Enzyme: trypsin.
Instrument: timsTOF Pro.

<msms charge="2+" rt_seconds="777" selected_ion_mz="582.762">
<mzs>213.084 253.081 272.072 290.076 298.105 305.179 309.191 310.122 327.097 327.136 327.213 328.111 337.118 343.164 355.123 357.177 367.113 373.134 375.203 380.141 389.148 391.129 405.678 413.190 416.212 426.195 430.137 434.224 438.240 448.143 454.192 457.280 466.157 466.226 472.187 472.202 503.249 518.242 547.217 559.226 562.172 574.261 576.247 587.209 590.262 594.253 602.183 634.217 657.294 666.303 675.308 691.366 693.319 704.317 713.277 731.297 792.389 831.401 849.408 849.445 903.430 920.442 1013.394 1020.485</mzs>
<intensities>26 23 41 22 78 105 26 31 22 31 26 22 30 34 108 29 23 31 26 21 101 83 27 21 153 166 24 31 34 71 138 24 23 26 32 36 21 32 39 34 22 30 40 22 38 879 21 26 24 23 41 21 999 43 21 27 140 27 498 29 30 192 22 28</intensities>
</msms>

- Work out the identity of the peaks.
    305.179 y3+ +TGK
  434.224 y4+ +E
  594.253 y5+ +C[Carbamidomethyl]
  693.319 y6+ +V
  792.389 y7+ +V
  849.408 y8+ +G
  920.442 y9+ +A
  518.242 y10++ +D
  373.134 b4+
  472.202 b5+ +V
  731.297 b7+ +VC[Carbamidomethyl]
  416.212 y4-H2O+
  576.247 y5-H2O+
  675.308 y6-H2O+
  831.401 y8-H2O+
  903.430 y9-NH3+
  298.105 b3-H2O+
  355.123 b4-H2O+
  454.192 b5-H2O+
  389.148 int VC[Carbamidomethyl]E
  391.129 int C[Carbamidomethyl]ET

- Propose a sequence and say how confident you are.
  EDAGVVC[Carbamidomethyl]ETGK (near certain)

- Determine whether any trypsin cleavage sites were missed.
  There are none.

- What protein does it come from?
  Galectin-3-binding protein A-like (LOC113047550, A0A6P6JXY7, Carassius auratus), residues 156 to 166 (shared; other genes: 3).

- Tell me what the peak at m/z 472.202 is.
  Peak m/z 472.202 -> b5+: the first 5 residues (EDAGV), charge 1+.